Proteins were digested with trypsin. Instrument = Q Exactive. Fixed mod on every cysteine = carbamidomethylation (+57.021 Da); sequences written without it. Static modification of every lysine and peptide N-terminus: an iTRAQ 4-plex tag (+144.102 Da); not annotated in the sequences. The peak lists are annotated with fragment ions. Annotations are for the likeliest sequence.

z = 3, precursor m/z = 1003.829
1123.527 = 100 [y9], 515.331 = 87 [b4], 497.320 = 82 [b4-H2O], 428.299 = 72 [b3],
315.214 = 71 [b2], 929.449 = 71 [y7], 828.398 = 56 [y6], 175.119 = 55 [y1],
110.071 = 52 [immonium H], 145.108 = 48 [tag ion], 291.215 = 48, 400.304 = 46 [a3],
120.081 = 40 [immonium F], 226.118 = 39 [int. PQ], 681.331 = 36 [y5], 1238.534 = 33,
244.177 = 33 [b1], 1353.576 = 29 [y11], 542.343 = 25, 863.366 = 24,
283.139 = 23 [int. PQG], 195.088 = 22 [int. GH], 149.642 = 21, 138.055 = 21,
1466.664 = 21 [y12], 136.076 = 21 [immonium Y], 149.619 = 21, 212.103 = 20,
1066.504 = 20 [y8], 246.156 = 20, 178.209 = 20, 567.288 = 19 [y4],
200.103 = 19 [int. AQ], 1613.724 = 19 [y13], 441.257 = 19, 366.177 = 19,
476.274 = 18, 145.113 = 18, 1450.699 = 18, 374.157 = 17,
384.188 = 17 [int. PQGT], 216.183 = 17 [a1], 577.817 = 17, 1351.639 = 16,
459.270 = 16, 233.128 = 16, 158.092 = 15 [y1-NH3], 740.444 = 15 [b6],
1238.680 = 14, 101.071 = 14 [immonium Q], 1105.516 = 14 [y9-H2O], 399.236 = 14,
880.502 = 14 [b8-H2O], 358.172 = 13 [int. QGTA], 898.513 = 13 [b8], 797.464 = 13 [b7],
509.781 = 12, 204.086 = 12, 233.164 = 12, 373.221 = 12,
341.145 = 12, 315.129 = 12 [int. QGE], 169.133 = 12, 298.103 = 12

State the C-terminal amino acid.
R (arginine).

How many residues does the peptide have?
26 residues in total.

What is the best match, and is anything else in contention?
VALSPQGTAQGELFLDDGHTFNYQTR
Probability: 99%

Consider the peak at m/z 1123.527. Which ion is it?
The signal at m/z 1123.527 is annotated y9: the last 9 residues (GHTFNYQTR), charge 1+.